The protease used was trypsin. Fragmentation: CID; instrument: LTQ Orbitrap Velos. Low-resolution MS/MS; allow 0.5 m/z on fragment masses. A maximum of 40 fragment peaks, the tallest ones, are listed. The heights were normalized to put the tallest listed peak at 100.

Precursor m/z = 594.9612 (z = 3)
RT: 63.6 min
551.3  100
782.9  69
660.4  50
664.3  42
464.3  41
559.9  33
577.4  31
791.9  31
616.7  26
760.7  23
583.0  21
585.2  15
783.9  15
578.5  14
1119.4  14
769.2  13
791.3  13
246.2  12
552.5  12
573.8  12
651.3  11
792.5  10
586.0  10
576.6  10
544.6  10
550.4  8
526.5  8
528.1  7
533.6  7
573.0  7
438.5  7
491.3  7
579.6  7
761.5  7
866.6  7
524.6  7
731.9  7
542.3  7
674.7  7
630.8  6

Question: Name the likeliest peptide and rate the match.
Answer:
#1 TVDFNDVVGTALSW[Dioxidation]AR	90%

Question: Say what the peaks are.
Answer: 246.2 = y(2); 464.3 = y(3); 551.3 = y(4); 552.5 = y(4) M+1; 577.4 = b(5); 578.5 = b(5) M+1; 616.7 = b(12)^2+; 651.3 = b(13)-H2O^2+; 660.4 = b(13)^2+; 664.3 = y(5); 760.7 = b(14)-H2O^2+; 769.2 = b(14)^2+; 782.9 = y(14)-H2O^2+; 791.3 = b(7); 791.9 = y(14)^2+; 1119.4 = b(11)

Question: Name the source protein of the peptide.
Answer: Nuclease S1 (BN1723_014971, A0A0G4MLN1), residues 219 to 234; the same sequence is also encoded elsewhere (other genes: 6).